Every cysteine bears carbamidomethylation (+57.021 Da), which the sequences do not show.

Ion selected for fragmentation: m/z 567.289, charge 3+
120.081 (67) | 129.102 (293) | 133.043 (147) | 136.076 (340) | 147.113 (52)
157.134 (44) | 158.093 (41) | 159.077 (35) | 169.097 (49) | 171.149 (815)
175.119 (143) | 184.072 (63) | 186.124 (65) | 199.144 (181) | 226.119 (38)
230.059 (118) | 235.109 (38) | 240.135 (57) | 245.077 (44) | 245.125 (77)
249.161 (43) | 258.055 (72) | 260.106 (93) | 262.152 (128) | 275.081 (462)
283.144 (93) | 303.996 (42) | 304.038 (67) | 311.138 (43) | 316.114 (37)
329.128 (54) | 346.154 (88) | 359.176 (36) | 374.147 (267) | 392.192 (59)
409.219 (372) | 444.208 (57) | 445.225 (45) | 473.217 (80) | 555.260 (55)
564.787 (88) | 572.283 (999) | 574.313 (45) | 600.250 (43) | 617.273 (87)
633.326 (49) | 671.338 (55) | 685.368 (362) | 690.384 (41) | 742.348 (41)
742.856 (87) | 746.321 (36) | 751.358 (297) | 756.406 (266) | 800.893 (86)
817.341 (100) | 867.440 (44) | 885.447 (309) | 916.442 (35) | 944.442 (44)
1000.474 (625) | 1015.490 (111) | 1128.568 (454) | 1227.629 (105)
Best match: VVCNVKDEAIYFSR
Certainty: secure
Mods: only the fixed ones
Elemental formula: C75H118N20O23S
Intensity explained: 83%
Bond coverage: 13 of 13
Residues whose order the peaks leave open: none
What each peak is:
120.081 (67) (Imm-F) | 129.102 (293) (none) | 133.043 (147) (Imm-C(cam)) | 136.076 (340) (Imm-Y) | 147.113 (52) (none)
157.134 (44) (none) | 158.093 (41) (y1-NH3) | 159.077 (35) (none) | 169.097 (49) (none) | 171.149 (815) (a2)
175.119 (143) (y1) | 184.072 (63) (none) | 186.124 (65) (none) | 199.144 (181) (b2) | 226.119 (38) (none)
230.059 (118) (none) | 235.109 (38) (int. FS) | 240.135 (57) (none) | 245.077 (44) (int. DE) | 245.125 (77) (y2-NH3)
249.161 (43) (none) | 258.055 (72) (none) | 260.106 (93) (int. VC) | 262.152 (128) (y2) | 275.081 (462) (int. CN)
283.144 (93) (int. YF-CO) | 303.996 (42) (none) | 304.038 (67) (none) | 311.138 (43) (int. YF) | 316.114 (37) (int. DEA)
329.128 (54) (none) | 346.154 (88) (none) | 359.176 (36) (b3) | 374.147 (267) (int. VCN) | 392.192 (59) (y3-NH3)
409.219 (372) (y3) | 444.208 (57) (int. KDEA) | 445.225 (45) (a4) | 473.217 (80) (b4) | 555.260 (55) (b5-NH3)
564.787 (88) (b10^2+) | 572.283 (999) (b5) | 574.313 (45) (none) | 600.250 (43) (none) | 617.273 (87) (none)
633.326 (49) (none) | 671.338 (55) (y11^2+) | 685.368 (362) (y5) | 690.384 (41) (none) | 742.348 (41) (y12-H2O^2+)
742.856 (87) (y12-NH3^2+) | 746.321 (36) (none) | 751.358 (297) (y12^2+) | 756.406 (266) (y6) | 800.893 (86) (y13^2+)
817.341 (100) (none) | 867.440 (44) (y7-H2O) | 885.447 (309) (y7) | 916.442 (35) (none) | 944.442 (44) (b8)
1000.474 (625) (y8) | 1015.490 (111) (b9) | 1128.568 (454) (b10) | 1227.629 (105) (y10)

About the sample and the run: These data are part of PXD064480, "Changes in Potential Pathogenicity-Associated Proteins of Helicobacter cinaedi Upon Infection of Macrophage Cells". The sample derives from Helicobacter cinaedi CCUG 18818 = ATCC BAA-847. Sample conditions: strain: ATCC BAA-847. The proteins underwent trypsin digestion. For these measurements the instrument was Q Exactive HF.